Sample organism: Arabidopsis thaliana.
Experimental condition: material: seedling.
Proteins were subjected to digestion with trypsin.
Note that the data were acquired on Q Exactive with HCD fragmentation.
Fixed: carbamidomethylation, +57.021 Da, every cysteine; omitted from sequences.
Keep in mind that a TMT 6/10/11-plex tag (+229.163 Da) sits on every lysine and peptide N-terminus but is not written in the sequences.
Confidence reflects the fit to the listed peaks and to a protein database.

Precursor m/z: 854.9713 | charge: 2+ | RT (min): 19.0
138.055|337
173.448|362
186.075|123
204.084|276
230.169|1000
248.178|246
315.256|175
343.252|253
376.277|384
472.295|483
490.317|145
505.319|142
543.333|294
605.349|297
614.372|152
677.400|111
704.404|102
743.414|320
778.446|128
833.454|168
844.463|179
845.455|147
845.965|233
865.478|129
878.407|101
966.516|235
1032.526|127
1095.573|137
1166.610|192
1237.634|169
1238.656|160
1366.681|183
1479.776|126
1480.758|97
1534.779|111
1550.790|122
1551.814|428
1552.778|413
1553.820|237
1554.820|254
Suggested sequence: LEAAETSTATEK (confidence 0.99)
Modifications: only the fixed ones | Error: -0.9 ppm | Bonds covered: 10 of 11 | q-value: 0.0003 | Measured neutral mass: 1707.928 Da | Order not shown by the fragments: A9-T10
Assigned peaks:
- 230.169: tag ion
- 315.256: a1
- 343.252: b1
- 376.277: y1
- 472.295: b2
- 505.319: y2
- 543.333: b3
- 614.372: b4
- 677.400: y4
- 743.414: b5
- 778.446: y5
- 844.463: b6
- 845.965: parent-H2O++
- 865.478: y6
- 966.516: y7
- 1032.526: b8
- 1095.573: y8
- 1166.610: y9
- 1237.634: y10
- 1366.681: y11